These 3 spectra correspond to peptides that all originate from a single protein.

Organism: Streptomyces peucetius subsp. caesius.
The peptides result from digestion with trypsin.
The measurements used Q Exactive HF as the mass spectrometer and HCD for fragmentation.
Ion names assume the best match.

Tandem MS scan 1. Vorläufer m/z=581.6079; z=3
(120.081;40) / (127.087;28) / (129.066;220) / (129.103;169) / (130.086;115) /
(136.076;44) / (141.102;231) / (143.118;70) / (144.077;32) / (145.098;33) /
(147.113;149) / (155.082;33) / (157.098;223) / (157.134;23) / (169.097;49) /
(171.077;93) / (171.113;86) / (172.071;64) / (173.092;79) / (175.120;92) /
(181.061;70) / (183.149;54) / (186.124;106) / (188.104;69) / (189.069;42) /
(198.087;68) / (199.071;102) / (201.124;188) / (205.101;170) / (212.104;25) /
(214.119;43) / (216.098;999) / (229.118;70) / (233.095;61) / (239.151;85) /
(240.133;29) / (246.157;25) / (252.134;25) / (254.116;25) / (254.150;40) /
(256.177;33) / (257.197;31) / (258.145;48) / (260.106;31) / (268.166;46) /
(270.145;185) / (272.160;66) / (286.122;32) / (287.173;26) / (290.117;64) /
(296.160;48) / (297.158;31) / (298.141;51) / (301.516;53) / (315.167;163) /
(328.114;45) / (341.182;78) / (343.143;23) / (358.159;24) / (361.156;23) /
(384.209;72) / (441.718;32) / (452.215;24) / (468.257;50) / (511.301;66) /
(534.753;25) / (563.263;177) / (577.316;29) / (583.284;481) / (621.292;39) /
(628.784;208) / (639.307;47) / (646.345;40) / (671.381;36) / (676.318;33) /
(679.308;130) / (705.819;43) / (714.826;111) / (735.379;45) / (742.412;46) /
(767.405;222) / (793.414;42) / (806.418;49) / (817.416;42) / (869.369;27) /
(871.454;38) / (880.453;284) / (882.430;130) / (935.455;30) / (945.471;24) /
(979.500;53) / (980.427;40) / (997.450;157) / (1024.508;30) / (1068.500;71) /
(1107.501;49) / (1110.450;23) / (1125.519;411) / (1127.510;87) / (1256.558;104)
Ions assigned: 120.081 (Imm-F), 129.066 (GA internal), 129.103 (y1-H2O+), 130.086 (y1-NH3+), 143.118 (VA-CO internal), 145.098 (AT-CO internal), 147.113 (y1+), 155.082 (AT-H2O internal), 171.113 (VA internal), 173.092 (AT internal), 186.124 (NV-CO internal), 188.104 (a2+), 189.069 (MG internal), 198.087 (b2-H2O+), 199.071 (b2-NH3+), 205.101 (TM-CO internal), 214.119 (NV internal), 216.098 (b2+), 233.095 (TM internal), 254.150 (VAT-H2O internal), 258.145 (y2-H2O+), 260.106 (MGA internal), 272.160 (VAT internal), 287.173 (a3+), 290.117 (TMG internal), 297.158 (b3-H2O+), 298.141 (b3-NH3+), 315.167 (b3+), 361.156 (ATMG internal), 384.209 (y6++), 441.718 (y7++), 534.753 (y9++), 563.263 (y10++), 628.784 (y11++), 679.308 (y12++), 705.819 (y13-H2O++), 714.826 (y13++), 767.405 (y6+), 882.430 (y7+), 980.427 (y8-NH3+), 1068.500 (y9+), 1107.501 (y10-H2O+), 1125.519 (y10+), 1256.558 (y11+)
Best candidate: TNVATMGADDFRSTEK [near certain]

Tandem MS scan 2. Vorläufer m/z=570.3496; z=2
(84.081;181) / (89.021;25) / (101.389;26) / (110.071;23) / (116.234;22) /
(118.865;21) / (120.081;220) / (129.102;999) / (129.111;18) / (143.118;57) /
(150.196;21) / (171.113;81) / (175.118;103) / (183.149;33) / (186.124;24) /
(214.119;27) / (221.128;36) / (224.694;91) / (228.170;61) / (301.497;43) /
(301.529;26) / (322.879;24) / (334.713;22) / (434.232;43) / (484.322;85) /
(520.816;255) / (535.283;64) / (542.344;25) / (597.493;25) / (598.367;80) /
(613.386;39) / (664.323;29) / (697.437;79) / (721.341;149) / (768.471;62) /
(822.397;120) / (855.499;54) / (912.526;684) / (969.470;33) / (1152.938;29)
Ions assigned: 84.081 (Imm-K-NH3), 175.118 (y1+), 228.170 (b2+), 484.322 (y4+), 520.816 (y10++), 598.367 (y5+), 697.437 (y6+), 768.471 (y7+), 855.499 (y8+), 912.526 (y9+)
Best candidate: VKGSAVNPVLR [near certain]
Probable second peptide in the scan: VAFTGETTTGR [z=2] - 171.113 (b2+), 434.232 (y4+), 535.283 (y5+), 664.323 (y6+), 721.341 (y7+), 822.397 (y8+)

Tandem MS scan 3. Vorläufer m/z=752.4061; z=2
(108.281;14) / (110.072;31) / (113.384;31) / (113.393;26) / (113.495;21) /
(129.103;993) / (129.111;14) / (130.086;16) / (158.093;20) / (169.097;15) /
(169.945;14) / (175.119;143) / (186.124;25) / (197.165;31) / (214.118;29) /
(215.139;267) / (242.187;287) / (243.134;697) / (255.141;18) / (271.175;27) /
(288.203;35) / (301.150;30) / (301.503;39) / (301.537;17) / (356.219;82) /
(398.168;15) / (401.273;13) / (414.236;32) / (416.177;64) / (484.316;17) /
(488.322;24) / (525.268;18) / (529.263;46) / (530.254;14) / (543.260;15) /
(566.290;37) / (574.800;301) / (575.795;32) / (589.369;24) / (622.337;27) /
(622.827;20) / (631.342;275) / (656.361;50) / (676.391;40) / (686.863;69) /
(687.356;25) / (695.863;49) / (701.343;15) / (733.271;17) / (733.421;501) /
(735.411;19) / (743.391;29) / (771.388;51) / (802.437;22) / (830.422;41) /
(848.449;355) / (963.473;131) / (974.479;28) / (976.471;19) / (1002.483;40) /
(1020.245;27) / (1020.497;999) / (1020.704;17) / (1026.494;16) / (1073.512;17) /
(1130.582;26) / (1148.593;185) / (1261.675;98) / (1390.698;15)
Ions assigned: 158.093 (y1-NH3+), 175.119 (y1+), 186.124 (KG internal), 215.139 (a2+), 242.187 (LK internal), 243.134 (b2+), 271.175 (y2-NH3+), 288.203 (y2+), 301.150 (KGD internal), 356.219 (b3+), 414.236 (LKGD internal), 416.177 (KGDD internal), 484.316 (b4+), 488.322 (y4+), 566.290 (y11-NH3++), 574.800 (y11++), 589.369 (y5+), 622.337 (y12-H2O++), 622.827 (y12-NH3++), 631.342 (y12++), 656.361 (b6+), 686.863 (y13-H2O++), 687.356 (y13-NH3++), 695.863 (y13++), 733.421 (y7+), 743.391 (a7+), 771.388 (b7+), 848.449 (y8+), 963.473 (y9+), 1002.483 (y10-H2O+), 1020.497 (y10+), 1130.582 (y11-H2O+), 1148.593 (y11+), 1261.675 (y12+)
Best candidate: IELKGDDGSTTVLR [near certain]

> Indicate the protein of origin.
Isocitrate dehydrogenase [NADP] (OGH68_02870, A0ABY6I0M4).

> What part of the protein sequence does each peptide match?
VKGSAVNPVLR (129-139), TNVATMGADDFRSTEK (171-186), IELKGDDGSTTVLR (198-211).

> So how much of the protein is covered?
6% of the protein: 41 of 739 residues.